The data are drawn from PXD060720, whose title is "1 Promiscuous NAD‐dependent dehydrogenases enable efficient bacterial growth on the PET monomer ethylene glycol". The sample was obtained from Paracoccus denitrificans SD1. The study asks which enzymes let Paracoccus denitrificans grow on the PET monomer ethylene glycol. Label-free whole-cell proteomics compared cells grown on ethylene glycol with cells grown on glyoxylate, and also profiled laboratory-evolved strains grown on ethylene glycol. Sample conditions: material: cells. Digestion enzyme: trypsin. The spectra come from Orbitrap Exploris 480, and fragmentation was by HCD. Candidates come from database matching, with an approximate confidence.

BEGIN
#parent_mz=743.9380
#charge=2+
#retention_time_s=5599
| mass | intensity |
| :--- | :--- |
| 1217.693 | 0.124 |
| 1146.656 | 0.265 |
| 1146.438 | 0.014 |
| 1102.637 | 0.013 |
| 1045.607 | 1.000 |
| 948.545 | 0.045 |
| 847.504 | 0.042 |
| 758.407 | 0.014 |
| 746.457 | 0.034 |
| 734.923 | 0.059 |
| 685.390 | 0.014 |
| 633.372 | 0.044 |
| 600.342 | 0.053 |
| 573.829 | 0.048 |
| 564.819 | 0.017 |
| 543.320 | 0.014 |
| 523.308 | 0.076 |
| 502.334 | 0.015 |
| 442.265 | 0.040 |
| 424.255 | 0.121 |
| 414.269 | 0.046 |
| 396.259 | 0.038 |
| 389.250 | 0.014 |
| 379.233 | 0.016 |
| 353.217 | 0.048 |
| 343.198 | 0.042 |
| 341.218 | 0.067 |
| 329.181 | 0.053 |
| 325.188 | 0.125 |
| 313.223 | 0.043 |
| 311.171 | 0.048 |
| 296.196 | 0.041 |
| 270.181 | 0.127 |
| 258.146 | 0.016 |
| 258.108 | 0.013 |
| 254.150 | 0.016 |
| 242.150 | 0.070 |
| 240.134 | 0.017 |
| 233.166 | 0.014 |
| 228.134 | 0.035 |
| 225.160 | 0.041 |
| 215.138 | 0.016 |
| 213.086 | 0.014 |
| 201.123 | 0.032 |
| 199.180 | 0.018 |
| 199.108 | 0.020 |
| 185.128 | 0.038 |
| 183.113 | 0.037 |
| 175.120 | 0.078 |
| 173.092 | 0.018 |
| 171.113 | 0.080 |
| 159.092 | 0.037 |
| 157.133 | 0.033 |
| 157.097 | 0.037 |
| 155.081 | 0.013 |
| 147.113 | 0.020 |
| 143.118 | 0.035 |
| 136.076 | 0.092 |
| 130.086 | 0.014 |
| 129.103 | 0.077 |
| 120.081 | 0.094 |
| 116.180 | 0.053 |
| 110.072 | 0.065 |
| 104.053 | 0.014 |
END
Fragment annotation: 175.120 [y1] | 389.250 [y3] | 502.334 [y4] | 633.372 [y5] | 746.457 [y6] | 847.504 [y7] | 424.255 [y7++] | 948.545 [y8] | 1045.607 [y9] | 523.308 [y9++] | 1146.656 [y10] | 573.829 [y10++] | 1217.693 [y11] | 157.097 [b2] | 270.181 [b3] | 341.218 [b4] | 442.265 [b5] | 564.819 [y10-H2O++] | 600.342 [y11-H2O++] | 685.390 [y13-H2O++] | 129.103 [a2] | 313.223 [a4] | 414.269 [a5] | 734.923 [precursor-H2O++] | 143.118 [int GL-CO] | 155.081 [int AT-H2O] | 157.133 [int LA-CO] | 171.113 [int GL] | 173.092 [int AT] | 185.128 [int LA] | 199.108 [int TP] | 215.138 [int TL] | 242.150 [int GLA] | 343.198 [int GLAT] | 104.053 [immonium M]
Candidate: VGLATPTTLMLTLR (high)
Modifications: none | Formula: C66H119N17O19S | Calculated monoisotopic mass: 1485.8589 Da | Error: +1.7 ppm | Bond coverage: 11 of 13 | From protein: DNA recombination protein RmuC homolog (Pden_4070, A1B9E2) | Position in protein: 391-404 | Observed mass: 1485.861 Da | Order not fixed by the main ion series: V1-G2, T12-L13